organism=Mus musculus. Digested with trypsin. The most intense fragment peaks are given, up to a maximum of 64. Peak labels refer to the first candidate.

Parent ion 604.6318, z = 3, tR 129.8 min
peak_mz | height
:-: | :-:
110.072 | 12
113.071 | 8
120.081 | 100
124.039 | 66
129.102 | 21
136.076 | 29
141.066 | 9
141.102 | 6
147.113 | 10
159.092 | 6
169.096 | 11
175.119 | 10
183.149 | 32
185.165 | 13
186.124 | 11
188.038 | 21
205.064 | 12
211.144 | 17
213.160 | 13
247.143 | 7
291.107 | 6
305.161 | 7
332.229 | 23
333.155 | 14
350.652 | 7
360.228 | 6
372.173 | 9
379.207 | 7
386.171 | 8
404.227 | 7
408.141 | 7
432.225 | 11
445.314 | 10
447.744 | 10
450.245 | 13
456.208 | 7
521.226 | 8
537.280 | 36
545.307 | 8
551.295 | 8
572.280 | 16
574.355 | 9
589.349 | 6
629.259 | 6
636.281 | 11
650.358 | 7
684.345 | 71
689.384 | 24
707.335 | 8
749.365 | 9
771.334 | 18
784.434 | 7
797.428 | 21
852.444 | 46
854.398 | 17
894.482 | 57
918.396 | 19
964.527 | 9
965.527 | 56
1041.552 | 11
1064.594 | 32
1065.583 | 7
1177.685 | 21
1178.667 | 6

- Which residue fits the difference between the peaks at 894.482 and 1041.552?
  That is a gap of 147.070, so it matches phenylalanine (F) (residue mass 147.068).

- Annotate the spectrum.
  immonium F (120.08); y1 (175.12); b6++ (350.65); y3 (379.21); b7++ (386.17); y8++ (447.74); y4 (450.25); b4 (456.21); y5 (537.28); y6 (684.35); b7-CH4SO (707.34); b7 (771.33); y7 (797.43); b8-CH4SO (854.40); y8 (894.48); b8 (918.40); y9 (1041.55)

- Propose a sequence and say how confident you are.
  - KPDDM(ox)PAFPLFSAFGR | almost certain

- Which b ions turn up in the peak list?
  b4, b6, b7 and b8.